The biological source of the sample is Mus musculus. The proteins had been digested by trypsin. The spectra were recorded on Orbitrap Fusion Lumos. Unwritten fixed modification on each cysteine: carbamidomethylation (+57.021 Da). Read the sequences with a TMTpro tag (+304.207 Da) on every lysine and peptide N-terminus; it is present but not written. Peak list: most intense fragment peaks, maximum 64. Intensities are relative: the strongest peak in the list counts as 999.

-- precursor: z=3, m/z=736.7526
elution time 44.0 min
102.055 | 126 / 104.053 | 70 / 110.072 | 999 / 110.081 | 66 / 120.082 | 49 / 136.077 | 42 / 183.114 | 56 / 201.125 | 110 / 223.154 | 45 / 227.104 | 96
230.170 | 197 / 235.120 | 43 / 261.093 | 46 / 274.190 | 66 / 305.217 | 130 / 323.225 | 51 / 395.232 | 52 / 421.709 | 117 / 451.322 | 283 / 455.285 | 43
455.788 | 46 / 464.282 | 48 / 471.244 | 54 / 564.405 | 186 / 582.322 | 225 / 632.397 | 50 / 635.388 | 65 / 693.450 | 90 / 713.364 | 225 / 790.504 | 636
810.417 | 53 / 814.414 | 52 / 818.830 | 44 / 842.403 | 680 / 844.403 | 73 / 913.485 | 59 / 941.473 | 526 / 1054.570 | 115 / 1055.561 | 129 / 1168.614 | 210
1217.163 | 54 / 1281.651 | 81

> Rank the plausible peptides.
GGYMEVINLHPEIK - 99%

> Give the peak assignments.
451.322 -> y1 | 564.405 -> y2 | 693.450 -> y3 | 790.504 -> y4 | 464.282 -> y5(2+) | 582.322 -> b3 | 713.364 -> b4 | 842.403 -> b5 | 941.473 -> b6 | 1054.570 -> b7 | 1168.614 -> b8 | 274.190 -> y2-NH3(2+) | 455.285 -> y5-H2O(2+) | 814.414 -> b12-NH3(2+) | 913.485 -> a6 | 227.104 -> internal PE | 235.120 -> internal HP | 261.093 -> internal ME | 102.055 -> Imm-E | 104.053 -> Imm-M | 110.072 -> Imm-H | 136.077 -> Imm-Y | 305.217 -> intact tag | 455.788 -> y5-H2O(2+) M+1

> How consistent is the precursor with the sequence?
Calculation gives m/z 736.7496, hence an error of +4.1 ppm.

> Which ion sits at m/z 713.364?
The ion b4 accounts for m/z 713.364: the first 4 residues (GGYM), charge 1+.

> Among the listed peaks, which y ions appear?
y1, y2, y3, y4 and y5.

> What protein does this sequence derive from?
Alanine aminotransferase 2 (Gpt2, Q8BGT5), residues 350 to 363.